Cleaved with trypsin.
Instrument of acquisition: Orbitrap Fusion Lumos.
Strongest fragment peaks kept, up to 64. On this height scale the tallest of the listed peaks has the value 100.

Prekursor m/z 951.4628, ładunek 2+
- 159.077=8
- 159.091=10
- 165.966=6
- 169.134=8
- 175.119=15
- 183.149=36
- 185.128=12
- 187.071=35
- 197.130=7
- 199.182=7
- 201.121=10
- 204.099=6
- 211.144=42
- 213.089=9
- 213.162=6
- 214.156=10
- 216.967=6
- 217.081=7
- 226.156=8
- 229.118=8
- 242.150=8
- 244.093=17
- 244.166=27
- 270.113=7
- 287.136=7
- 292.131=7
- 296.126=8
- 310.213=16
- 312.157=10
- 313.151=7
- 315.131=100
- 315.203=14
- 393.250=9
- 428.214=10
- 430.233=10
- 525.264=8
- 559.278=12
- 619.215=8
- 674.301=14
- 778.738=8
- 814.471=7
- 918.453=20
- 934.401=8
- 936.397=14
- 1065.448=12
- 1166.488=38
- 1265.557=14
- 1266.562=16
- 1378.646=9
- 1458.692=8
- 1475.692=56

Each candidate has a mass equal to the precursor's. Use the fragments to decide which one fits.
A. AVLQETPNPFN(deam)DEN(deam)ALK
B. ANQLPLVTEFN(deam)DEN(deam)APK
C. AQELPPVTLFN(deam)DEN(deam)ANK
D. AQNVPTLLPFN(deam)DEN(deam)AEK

Option B, ANQLPLVTEFN(deam)DEN(deam)APK. Count of matched b and y ions: 0 for A, 11 for B, 1 for C and 1 for D.

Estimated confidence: very strong, 98%
Identified fragments: 1475.692 [y13] | 1166.488 [y10] | 244.166 [y2] | 1266.562 [y11+i] | 310.213 [internal-PLV] | 674.301 [y6] | 1265.557 [y11] | 315.203 [y3] | 936.397 [y8] | 1065.448 [y9] | 559.278 [y5] | 430.233 [y4] | 1378.646 [y12] | 226.156 [y2-18]